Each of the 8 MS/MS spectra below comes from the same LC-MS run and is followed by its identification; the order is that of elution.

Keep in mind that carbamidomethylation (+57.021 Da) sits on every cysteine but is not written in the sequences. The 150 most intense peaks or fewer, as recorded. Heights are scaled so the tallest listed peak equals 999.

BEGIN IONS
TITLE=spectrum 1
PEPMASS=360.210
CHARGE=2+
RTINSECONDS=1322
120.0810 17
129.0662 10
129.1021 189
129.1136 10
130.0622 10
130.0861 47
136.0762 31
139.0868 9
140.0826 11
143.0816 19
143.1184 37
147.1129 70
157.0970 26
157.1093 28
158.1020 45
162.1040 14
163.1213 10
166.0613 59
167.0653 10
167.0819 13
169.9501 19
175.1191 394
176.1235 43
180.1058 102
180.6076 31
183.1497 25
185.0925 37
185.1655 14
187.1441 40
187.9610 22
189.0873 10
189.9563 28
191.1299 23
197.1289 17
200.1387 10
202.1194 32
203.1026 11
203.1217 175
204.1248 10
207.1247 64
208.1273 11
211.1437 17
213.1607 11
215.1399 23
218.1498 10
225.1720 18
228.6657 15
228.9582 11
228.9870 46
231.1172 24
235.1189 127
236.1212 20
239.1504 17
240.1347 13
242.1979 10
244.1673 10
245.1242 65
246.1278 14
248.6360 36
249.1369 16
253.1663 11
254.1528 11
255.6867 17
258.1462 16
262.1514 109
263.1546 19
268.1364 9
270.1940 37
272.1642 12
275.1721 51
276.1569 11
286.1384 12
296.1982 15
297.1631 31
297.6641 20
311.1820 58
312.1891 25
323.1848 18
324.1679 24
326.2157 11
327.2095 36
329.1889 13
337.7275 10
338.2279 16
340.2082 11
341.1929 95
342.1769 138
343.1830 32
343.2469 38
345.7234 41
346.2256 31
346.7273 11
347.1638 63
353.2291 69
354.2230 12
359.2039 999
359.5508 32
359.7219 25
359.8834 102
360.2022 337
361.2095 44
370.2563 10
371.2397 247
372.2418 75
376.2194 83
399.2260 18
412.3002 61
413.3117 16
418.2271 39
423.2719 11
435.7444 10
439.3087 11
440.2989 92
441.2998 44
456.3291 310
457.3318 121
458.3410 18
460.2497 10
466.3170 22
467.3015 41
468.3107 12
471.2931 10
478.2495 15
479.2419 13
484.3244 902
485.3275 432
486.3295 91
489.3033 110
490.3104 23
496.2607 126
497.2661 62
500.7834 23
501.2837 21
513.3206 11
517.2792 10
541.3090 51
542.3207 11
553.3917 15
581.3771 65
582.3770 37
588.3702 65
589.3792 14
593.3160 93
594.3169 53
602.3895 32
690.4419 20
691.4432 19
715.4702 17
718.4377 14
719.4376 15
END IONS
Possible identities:
#1 MVITGAK (90%)
Peak identities: 147.11 = y1; 218.15 = y2; 275.17 = y3; 376.22 = y4; 489.30 = y5; 588.37 = y6; 231.12 = b2; 129.10 = y1-H2O; 130.09 = y1-NH3; 200.14 = y2-H2O; 258.15 = y3-NH3; 471.29 = y5-H2O; 203.12 = a2; 204.12 = a2 13C; 490.31 = y5 13C; 589.38 = y6 13C

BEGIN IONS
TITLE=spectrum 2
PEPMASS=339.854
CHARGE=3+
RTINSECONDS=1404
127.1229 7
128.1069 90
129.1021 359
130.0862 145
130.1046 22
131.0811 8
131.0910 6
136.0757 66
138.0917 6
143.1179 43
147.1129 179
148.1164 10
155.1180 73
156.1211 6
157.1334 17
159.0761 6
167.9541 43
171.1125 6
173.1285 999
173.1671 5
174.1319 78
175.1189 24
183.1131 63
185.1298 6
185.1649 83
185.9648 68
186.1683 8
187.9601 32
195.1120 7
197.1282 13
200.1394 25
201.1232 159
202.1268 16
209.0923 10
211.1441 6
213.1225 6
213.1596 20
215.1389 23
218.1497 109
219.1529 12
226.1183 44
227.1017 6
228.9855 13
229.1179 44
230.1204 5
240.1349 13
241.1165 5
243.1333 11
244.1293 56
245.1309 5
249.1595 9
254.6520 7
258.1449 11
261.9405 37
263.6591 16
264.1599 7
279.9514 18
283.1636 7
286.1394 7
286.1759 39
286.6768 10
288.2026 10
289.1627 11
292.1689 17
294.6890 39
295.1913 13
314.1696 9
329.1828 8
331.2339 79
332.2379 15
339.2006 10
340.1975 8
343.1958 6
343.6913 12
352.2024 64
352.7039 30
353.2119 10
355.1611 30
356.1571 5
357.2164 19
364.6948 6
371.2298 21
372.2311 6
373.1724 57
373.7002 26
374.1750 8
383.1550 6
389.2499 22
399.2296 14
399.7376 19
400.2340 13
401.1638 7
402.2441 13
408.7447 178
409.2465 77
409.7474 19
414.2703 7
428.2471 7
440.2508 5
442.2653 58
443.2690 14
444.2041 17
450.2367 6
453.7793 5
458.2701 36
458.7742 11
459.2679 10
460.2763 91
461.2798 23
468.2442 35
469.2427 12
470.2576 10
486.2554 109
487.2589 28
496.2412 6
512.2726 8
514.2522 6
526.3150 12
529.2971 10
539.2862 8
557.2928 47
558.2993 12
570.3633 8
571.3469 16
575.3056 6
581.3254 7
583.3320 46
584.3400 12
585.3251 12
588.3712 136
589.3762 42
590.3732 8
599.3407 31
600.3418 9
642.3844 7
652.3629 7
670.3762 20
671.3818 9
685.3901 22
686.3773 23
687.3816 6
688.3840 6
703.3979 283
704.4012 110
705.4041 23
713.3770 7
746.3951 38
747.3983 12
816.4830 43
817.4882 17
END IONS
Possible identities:
#1 TGLYGHTIR (90%)
Peak identities: 175.12 = y1; 288.20 = y2; 389.25 = y3; 526.32 = y4; 263.66 = y4^2; 583.33 = y5; 292.17 = y5^2; 746.40 = y6; 373.70 = y6^2; 159.08 = b2; 254.65 = y4-H2O^2; 283.16 = y5-H2O^2; 364.69 = y6-H2O^2; 450.24 = y8-NH3^2; 131.08 = a2; 136.08 = imm Y; 264.16 = y4^2 13C; 584.34 = y5 13C; 747.40 = y6 13C

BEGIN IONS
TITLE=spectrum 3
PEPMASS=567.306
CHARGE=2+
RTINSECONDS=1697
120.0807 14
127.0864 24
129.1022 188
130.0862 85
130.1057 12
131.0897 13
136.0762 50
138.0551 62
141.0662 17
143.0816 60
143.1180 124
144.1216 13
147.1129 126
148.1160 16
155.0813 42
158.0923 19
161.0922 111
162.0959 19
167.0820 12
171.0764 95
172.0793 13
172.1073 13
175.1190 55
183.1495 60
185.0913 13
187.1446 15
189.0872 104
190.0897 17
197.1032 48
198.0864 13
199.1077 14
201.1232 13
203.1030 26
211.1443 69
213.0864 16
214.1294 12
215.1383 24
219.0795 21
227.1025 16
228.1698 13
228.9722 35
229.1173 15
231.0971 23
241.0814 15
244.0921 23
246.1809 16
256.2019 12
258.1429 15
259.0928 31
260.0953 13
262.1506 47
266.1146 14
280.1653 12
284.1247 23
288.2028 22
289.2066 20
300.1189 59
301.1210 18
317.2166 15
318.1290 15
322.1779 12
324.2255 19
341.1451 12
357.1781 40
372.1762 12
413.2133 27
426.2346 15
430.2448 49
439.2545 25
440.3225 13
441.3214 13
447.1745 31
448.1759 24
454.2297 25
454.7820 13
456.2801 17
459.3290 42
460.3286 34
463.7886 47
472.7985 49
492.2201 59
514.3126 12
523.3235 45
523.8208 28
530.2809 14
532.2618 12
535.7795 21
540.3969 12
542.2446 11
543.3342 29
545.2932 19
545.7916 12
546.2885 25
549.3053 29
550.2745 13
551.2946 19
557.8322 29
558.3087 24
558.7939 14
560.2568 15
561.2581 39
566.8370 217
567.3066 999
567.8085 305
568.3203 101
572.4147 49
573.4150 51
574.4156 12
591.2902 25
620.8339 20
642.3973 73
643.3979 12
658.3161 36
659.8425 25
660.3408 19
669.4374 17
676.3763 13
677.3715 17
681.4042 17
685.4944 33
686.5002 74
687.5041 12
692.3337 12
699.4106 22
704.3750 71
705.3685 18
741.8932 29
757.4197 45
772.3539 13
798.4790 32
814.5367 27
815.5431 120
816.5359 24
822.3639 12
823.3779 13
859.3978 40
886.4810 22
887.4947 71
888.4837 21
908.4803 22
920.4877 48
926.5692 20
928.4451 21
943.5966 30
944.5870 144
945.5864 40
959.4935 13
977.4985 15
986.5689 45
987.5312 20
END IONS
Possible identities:
#1 GRYDVLPTGR (99%)
Peak identities: 175.12 = y1; 430.24 = y4; 543.33 = y5; 642.40 = y6; 757.42 = y7; 920.49 = y8; 214.13 = b2; 492.22 = b4; 591.29 = b5; 704.38 = b6; 959.49 = b9; 158.09 = y1-NH3; 413.21 = y4-NH3; 530.28 = y9-NH3^2; 197.10 = b2-NH3; 676.38 = a6; 558.31 = precursor-H2O^2; 558.79 = precursor-NH3^2; 567.31 = precursor^2; 136.08 = imm Y; 567.81 = precursor^2 13C; 643.40 = y6 13C

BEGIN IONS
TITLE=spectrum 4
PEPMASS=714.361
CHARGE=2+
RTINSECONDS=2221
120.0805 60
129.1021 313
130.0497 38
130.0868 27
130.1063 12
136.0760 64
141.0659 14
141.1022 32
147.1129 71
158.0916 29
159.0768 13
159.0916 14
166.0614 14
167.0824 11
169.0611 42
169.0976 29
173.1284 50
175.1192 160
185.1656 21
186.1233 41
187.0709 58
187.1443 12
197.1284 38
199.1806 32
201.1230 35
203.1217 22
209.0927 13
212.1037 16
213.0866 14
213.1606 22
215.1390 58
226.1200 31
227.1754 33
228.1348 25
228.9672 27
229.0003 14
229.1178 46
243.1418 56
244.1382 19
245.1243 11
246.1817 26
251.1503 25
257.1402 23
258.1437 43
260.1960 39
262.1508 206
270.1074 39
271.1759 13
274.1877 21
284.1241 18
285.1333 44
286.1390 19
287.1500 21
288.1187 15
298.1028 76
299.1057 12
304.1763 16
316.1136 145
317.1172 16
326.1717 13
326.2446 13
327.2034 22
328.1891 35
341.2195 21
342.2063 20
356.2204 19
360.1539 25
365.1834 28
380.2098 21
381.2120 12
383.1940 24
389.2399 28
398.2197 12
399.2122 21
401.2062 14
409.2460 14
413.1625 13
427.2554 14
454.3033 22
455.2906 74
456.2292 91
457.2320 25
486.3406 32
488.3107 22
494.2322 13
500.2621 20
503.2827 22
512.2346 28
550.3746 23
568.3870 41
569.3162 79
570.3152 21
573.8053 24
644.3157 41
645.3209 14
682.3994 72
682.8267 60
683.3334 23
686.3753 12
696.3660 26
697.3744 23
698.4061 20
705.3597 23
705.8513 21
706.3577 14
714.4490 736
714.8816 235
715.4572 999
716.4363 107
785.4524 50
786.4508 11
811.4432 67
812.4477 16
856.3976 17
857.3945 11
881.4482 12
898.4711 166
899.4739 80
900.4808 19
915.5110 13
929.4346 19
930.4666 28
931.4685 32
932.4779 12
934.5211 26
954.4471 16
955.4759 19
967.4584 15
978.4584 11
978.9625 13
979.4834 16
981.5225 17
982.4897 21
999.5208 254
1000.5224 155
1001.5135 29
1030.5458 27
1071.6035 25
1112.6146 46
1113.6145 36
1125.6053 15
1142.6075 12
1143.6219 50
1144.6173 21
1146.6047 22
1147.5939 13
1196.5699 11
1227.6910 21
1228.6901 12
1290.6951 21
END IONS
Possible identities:
#1 EGEITSEILGHSR (99%)
Peak identities: 175.12 = y1; 262.15 = y2; 399.21 = y3; 456.23 = y4; 569.32 = y5; 682.40 = y6; 811.44 = y7; 898.47 = y8; 999.52 = y9; 500.26 = y9^2; 1112.61 = y10; 187.07 = b2; 316.11 = b3; 158.09 = y1-NH3; 244.14 = y2-H2O; 245.12 = y2-NH3; 881.45 = y8-NH3; 981.52 = y9-H2O; 982.49 = y9-NH3; 169.06 = b2-H2O; 298.10 = b3-H2O; 512.23 = b5-H2O; 159.08 = a2; 288.12 = a3; 705.36 = precursor-H2O^2; 705.85 = precursor-NH3^2; 356.22 = internal EIL; 401.21 = internal GEIT; 299.11 = b3-H2O 13C; 317.12 = b3 13C; 457.23 = y4 13C; 570.32 = y5 13C; 706.36 = precursor-NH3^2 13C; 812.45 = y7 13C; 899.47 = y8 13C; 1000.52 = y9 13C; 1113.61 = y10 13C
Probably mixed in: FRPQDPDLTAIR/2 at m/z 714.88, with 304.18 = b2; 644.32 = b5; 785.45 = y7; 856.40 = b7; 900.48 = y8

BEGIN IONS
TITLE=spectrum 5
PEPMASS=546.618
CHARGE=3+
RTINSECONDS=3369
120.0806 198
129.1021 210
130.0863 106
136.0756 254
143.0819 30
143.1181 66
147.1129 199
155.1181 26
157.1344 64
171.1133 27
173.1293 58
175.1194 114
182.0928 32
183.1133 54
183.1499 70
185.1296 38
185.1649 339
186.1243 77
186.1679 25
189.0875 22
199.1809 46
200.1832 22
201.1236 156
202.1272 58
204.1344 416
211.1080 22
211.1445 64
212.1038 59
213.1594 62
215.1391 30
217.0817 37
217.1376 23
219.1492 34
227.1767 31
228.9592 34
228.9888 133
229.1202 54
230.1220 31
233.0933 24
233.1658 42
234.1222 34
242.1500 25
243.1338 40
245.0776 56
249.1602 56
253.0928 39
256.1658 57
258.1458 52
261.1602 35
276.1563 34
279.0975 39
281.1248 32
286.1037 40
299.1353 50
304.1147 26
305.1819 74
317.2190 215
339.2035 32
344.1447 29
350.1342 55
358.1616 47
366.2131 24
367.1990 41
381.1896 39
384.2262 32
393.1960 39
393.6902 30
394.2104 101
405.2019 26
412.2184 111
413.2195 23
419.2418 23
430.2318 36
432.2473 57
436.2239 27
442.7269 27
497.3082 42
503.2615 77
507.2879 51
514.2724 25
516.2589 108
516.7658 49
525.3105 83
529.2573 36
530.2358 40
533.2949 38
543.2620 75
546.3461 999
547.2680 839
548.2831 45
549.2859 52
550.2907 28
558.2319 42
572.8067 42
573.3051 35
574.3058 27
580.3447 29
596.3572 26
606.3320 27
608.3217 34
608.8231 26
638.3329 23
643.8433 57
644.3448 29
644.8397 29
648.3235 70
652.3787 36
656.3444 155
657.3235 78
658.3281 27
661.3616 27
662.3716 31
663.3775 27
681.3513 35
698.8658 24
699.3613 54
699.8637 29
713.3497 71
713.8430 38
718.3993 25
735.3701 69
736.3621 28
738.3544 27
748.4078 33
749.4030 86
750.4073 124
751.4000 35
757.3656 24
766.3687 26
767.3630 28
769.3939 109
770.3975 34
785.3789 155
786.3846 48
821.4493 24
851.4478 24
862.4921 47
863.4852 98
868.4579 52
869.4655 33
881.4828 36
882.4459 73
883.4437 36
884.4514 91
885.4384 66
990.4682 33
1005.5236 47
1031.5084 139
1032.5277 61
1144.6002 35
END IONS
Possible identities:
#1 LVYDAAHVYGLMTGK (99%)
Peak identities: 147.11 = y1; 204.13 = y2; 305.18 = y3; 436.22 = y4; 606.33 = y6; 769.39 = y7; 868.46 = y8; 1005.52 = y9; 503.26 = y9^2; 713.35 = y13^2; 213.16 = b2; 1032.53 = b9; 129.10 = y1-H2O; 130.09 = y1-NH3; 186.12 = y2-H2O; 851.45 = b8-H2O; 185.16 = a2; 350.13 = internal YDA; 136.08 = imm Y; 186.17 = a2 13C; 770.40 = y7 13C; 869.47 = y8 13C
Probably mixed in: IPNSIMIQAAIFVHDKEEK/4 at m/z 546.54, with 211.14 = b2; 276.16 = y2; 412.22 = b4; 533.29 = y4; 648.32 = y5; 656.34 = b6; 785.38 = y6; 884.45 = y7; 1144.60 = y9

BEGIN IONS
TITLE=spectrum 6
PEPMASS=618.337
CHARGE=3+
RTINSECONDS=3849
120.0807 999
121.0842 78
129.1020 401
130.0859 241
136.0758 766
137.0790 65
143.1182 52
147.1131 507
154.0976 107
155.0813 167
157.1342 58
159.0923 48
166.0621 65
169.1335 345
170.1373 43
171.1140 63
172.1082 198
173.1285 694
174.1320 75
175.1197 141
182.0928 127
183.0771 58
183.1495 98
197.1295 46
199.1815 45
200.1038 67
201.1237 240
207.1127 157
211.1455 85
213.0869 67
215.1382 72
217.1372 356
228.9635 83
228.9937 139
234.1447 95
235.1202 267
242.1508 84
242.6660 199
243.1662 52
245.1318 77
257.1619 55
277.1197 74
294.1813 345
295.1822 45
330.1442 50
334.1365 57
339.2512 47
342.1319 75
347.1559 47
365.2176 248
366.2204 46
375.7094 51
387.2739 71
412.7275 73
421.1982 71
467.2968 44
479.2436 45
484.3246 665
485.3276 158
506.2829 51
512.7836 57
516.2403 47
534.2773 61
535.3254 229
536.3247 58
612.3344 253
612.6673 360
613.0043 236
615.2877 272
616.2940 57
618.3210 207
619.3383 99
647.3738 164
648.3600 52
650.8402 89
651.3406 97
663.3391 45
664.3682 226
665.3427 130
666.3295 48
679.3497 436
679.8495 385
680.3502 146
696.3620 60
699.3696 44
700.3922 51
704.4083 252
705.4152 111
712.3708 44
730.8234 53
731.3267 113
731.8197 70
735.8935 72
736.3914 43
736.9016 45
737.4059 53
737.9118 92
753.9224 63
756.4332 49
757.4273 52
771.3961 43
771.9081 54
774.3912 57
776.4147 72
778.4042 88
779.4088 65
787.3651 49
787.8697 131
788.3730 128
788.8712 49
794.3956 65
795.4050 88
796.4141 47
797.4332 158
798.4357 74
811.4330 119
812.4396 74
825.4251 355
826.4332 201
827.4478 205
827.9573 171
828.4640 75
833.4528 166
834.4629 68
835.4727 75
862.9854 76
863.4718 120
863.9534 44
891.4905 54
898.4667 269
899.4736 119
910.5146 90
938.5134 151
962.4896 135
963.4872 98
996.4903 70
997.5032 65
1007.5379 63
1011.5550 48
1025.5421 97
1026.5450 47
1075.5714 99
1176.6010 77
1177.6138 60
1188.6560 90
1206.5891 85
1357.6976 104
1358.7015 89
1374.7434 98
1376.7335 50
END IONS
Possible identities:
#1 QAFERPLISFEGIAFK (99%)
Peak identities: 147.11 = y1; 294.18 = y2; 365.22 = y3; 535.33 = y5; 664.37 = y6; 811.43 = y7; 898.47 = y8; 1011.56 = y9; 506.28 = y9^2; 753.92 = y13^2; 827.45 = y14^2; 862.99 = y15^2; 200.10 = b2; 129.10 = y1-H2O; 130.09 = y1-NH3; 182.09 = b2-H2O; 183.08 = b2-NH3; 330.14 = b3-NH3; 615.29 = b5-NH3; 825.43 = b7-NH3; 412.73 = b7-H2O^2; 938.51 = b8-NH3; 1025.54 = b9-NH3; 512.78 = b9-H2O^2; 650.84 = b11-H2O^2; 651.34 = b11-NH3^2; 1357.70 = b12-H2O; 679.35 = b12-H2O^2; 735.89 = b13-H2O^2; 771.91 = b14-NH3^2; 172.11 = a2; 612.33 = precursor-H2O^3; 612.67 = precursor-NH3^3; 143.12 = internal GI-CO; 171.11 = internal GI; 173.13 = internal IS-CO; 183.15 = internal PL-CO; 201.12 = internal IS; 211.15 = internal PL; 242.15 = internal GIA; 277.12 = internal FE; 120.08 = imm F; 121.08 = imm F 13C; 174.13 = internal IS-CO 13C; 295.18 = y2 13C; 366.22 = y3 13C; 536.32 = y5 13C; 613.00 = precursor-NH3^3 13C; 616.29 = b5-NH3 13C; 679.85 = b12-H2O^2 13C; 680.35 = b12-H2O^2 13C2; 736.39 = b13-H2O^2 13C; 812.44 = y7 13C; 826.43 = b7-NH3 13C; 899.47 = y8 13C; 1026.55 = b9-NH3 13C; 1358.70 = b12-H2O 13C

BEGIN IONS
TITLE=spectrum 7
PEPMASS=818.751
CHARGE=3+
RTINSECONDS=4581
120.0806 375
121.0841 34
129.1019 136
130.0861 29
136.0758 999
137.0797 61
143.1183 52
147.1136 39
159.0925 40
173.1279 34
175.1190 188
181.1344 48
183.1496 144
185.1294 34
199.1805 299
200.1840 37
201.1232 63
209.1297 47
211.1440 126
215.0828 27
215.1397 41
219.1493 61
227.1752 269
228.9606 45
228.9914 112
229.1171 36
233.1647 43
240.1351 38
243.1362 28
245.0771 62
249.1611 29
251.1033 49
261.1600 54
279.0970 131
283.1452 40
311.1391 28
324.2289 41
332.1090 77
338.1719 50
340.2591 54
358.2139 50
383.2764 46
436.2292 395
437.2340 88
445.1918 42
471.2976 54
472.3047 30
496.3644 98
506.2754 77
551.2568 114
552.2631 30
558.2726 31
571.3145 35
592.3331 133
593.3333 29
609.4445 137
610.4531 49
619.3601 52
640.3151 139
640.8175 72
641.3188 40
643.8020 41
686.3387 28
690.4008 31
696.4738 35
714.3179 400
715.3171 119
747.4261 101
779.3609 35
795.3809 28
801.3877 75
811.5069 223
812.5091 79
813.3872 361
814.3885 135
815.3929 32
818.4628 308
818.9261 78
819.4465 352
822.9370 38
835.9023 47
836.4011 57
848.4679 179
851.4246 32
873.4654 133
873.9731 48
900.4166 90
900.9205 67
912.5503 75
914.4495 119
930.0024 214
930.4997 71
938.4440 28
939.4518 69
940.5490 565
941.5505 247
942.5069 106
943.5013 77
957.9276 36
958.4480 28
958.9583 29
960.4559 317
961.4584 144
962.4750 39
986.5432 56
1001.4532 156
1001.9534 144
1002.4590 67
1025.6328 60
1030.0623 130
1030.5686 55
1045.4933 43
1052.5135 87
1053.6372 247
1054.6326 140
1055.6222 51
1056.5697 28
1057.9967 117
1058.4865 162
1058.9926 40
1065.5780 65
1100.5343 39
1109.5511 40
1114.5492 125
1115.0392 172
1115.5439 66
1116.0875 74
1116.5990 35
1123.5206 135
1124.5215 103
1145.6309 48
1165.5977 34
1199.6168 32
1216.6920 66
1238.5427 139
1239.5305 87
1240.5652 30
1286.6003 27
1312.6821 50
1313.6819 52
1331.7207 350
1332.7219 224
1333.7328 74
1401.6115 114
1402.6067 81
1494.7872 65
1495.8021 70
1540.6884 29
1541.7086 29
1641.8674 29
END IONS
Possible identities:
#1 RLILLSDEIYDYFVYDGGFR (99%)
Peak identities: 175.12 = y1; 436.23 = y4; 551.26 = y5; 714.32 = y6; 813.39 = y7; 960.46 = y8; 1123.52 = y9; 1238.54 = y10; 1401.61 = y11; 383.28 = b3; 496.36 = b4; 609.44 = b5; 696.47 = b6; 811.51 = b7; 940.55 = b8; 1053.64 = b9; 1216.69 = b10; 1331.72 = b11; 1494.79 = b12; 1641.87 = b13; 795.38 = y7-H2O; 912.55 = a8; 1025.63 = a9; 173.13 = internal LS-CO; 199.18 = internal LI-CO; 201.12 = internal LS; 215.14 = internal EI-CO; 227.18 = internal LI; 243.14 = internal EI; 245.08 = internal DE; 251.10 = internal YD-CO; 279.10 = internal YD; 283.15 = internal YF-CO; 311.14 = internal YF; 332.11 = internal SDE; 340.26 = internal LIL; 445.19 = internal LSDE; 120.08 = imm F; 136.08 = imm Y; 121.08 = imm F 13C; 137.08 = imm Y 13C; 200.18 = internal LI-CO 13C; 437.23 = y4 13C; 552.26 = y5 13C; 610.45 = b5 13C; 715.32 = y6 13C; 812.51 = b7 13C; 814.39 = y7 13C; 815.39 = y7 13C2; 941.55 = b8 13C; 961.46 = y8 13C; 1054.63 = b9 13C; 1124.52 = y9 13C; 1332.72 = b11 13C; 1333.73 = b11 13C2; 1402.61 = y11 13C; 1495.80 = b12 13C

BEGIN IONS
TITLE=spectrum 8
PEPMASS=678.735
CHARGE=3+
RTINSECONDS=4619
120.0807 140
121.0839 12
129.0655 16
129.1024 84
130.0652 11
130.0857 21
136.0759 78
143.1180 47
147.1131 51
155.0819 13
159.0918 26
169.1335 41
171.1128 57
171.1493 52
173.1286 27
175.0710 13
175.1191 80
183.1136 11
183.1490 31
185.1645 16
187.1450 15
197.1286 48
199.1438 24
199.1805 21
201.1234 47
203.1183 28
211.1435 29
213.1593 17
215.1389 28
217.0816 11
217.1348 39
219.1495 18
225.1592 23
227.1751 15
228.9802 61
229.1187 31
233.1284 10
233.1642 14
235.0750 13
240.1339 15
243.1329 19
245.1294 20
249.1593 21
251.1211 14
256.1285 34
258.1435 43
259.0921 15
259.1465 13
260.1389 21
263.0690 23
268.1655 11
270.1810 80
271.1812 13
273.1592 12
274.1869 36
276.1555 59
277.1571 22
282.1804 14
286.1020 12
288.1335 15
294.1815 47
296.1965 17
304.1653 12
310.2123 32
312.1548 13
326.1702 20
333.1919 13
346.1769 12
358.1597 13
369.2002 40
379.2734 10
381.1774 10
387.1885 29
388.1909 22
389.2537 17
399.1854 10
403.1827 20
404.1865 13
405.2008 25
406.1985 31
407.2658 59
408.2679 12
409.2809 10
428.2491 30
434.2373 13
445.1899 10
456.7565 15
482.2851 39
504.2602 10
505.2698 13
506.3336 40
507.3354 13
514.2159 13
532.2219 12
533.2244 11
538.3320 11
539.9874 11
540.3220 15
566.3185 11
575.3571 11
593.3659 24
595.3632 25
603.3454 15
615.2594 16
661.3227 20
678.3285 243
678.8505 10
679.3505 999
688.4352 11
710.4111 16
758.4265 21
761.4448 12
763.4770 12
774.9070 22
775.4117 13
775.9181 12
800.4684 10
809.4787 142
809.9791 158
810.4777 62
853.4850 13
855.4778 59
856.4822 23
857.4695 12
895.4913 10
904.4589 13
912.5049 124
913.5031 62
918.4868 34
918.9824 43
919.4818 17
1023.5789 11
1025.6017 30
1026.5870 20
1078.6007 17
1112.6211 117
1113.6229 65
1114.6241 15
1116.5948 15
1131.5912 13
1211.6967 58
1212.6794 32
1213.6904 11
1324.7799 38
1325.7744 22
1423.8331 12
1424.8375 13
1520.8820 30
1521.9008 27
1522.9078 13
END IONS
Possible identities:
#1 LGVFPPVLVSIGPYLLGHR (99%)
Peak identities: 175.12 = y1; 369.20 = y3; 482.29 = y4; 595.36 = y5; 758.43 = y6; 855.48 = y7; 428.25 = y7^2; 912.50 = y8; 456.76 = y8^2; 1025.60 = y9; 1112.62 = y10; 1211.70 = y11; 1324.78 = y12; 1423.83 = y13; 1520.88 = y14; 809.48 = y15^2; 171.11 = b2; 270.18 = b3; 710.41 = b7; 233.13 = y4-NH3^2; 895.49 = y8-NH3; 800.47 = y15-H2O^2; 143.12 = a2; 240.13 = internal SIG-H2O; 258.14 = internal SIG; 268.17 = internal IGP; 294.18 = internal PPV; 304.17 = internal GVF; 310.21 = internal PVL; 407.27 = internal PPVL; 409.28 = internal PVLV; 506.33 = internal PPVLV; 593.37 = internal PPVLVS; 120.08 = imm F; 136.08 = imm Y; 121.08 = imm F 13C; 259.15 = internal SIG 13C; 408.27 = internal PPVL 13C; 507.34 = internal PPVLV 13C; 809.98 = y15^2 13C; 810.48 = y15^2 13C2; 856.48 = y7 13C; 913.50 = y8 13C; 1113.62 = y10 13C; 1114.62 = y10 13C2; 1325.77 = y12 13C; 1424.84 = y13 13C

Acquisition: Recorded for this sample: organism: Metallosphaera javensis; material: whole cells; treatment: none (host monoculture). Digest: trypsin. Mass spectrometer: Orbitrap Exploris 480. Fragmentation method: HCD.